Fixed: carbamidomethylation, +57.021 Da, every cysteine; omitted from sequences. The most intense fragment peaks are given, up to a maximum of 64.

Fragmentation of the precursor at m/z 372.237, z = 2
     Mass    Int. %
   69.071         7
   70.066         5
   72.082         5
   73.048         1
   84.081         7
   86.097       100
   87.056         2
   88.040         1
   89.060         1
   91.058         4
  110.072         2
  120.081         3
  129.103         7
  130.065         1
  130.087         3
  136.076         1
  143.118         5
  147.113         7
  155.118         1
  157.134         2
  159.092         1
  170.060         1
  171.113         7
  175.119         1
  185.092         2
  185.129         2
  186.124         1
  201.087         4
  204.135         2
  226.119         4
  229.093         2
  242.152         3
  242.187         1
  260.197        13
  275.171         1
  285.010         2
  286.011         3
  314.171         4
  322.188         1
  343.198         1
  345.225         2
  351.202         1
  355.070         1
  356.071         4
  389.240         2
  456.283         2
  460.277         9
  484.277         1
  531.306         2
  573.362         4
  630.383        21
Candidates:
1. IGIAELK (0.99)
Backbone bonds with an ion: 6 of 6 | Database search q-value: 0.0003 | Species: Segatella baroniae | Neutral mass: 742.459 Da
Fragment matches:
84.081 → immonium K-NH3
86.097 → immonium L/I
129.103 → y1-H2O
130.087 → y1-NH3
143.118 → a2
147.113 → y1
157.134 → int. IA-CO
171.113 → b2
185.129 → int. IA
201.087 → int. AE
242.152 → int. GIA
242.187 → y2-H2O
260.197 → y2
314.171 → int. IAE
389.240 → y3
456.283 → a5
460.277 → y4
484.277 → b5
573.362 → y5
630.383 → y6

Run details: Organism: Segatella baroniae B14. Enzyme: trypsin. Run on Q Exactive HF, fragmented with HCD.